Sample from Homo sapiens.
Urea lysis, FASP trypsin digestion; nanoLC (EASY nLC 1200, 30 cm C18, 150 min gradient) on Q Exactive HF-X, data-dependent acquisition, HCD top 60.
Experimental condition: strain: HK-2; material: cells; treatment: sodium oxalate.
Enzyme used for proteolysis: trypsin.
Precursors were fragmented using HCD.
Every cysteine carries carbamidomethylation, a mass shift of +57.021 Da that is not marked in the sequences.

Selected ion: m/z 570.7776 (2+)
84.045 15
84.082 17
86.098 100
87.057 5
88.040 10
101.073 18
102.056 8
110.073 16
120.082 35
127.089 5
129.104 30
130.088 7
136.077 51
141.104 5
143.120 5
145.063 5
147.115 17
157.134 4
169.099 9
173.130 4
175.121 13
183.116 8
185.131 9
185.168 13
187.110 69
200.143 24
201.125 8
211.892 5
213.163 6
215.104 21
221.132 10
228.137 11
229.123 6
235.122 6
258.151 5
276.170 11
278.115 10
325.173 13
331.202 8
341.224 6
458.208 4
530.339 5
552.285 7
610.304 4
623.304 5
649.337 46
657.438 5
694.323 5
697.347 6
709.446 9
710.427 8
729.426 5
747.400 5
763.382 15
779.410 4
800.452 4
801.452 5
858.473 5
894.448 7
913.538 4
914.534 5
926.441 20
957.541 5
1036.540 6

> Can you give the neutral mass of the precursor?
Result 1139.541 Da; calc: (m/z − 1.00728) × 2.

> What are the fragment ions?
m/z 175.121: y1 +R
m/z 276.170: y2 +T
m/z 552.285: y4 +FE
m/z 649.337: y5 +P
m/z 325.173: y5^2
m/z 763.382: y6 +N
m/z 926.441: y7 +Y
m/z 215.104: b2 +DV
m/z 88.040: a1
m/z 187.110: a2
m/z 84.045: immonium E-H2O
m/z 87.057: immonium N
m/z 102.056: immonium E
m/z 120.082: immonium F
m/z 136.077: immonium Y

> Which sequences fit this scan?
DVYNPFETR [confident]

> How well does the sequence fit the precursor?
Theoretical m/z = 570.7696, thus error = +13.9 ppm.